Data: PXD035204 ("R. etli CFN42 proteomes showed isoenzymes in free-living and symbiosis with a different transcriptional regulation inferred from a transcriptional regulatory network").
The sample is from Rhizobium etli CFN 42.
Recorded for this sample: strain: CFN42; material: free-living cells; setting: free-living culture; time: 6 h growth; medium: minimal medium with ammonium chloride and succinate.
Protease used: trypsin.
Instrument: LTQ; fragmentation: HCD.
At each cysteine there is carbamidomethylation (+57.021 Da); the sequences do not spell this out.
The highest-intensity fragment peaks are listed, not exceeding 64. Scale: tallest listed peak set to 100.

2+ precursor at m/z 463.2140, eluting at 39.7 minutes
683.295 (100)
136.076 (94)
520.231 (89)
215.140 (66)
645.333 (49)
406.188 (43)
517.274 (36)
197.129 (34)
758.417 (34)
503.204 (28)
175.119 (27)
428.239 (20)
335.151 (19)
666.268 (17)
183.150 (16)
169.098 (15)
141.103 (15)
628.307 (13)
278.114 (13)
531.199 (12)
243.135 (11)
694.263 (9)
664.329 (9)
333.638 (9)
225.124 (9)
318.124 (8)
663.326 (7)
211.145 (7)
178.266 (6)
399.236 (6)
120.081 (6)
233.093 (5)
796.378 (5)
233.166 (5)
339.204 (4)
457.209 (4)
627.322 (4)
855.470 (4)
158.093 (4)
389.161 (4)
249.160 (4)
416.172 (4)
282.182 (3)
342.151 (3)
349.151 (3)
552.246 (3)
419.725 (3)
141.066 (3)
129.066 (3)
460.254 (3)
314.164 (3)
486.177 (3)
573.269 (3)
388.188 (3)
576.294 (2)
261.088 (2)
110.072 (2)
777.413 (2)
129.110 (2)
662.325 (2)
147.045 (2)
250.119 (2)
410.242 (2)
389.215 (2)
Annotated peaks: 175.12 y1 +R, 335.15 y2 +C, 406.19 y3 +A, 683.30 y5 +YN, 342.15 y5 2+, 796.38 y6 +L, 243.14 b2 +EL, 158.09 y1-NH3, 318.12 y2-NH3, 389.16 y3-NH3, 666.27 y5-NH3, 333.64 y5-NH3 2+, 225.12 b2-H2O, 388.19 b3-H2O, 573.27 b5-H2O, 215.14 a2, 250.12 int. YN-CO, 278.11 int. YN, 349.15 int. YNA, 136.08 immonium Y
Candidates:
#1 ELYNACR	99%
Mods: only the fixed ones | Calculated mass: 924.4124 Da | Matched intensity: 47% | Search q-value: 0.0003 | Order not shown by the fragments: Y3-N4
Likely interfering peptide: APIQGAVDR (2+, m/z 463.76): 169.10 b2, 282.18 b3, 389.22 y3, 410.24 b4, 460.25 y4, 517.27 y5, 645.33 y6, 758.42 y7, 855.47 y8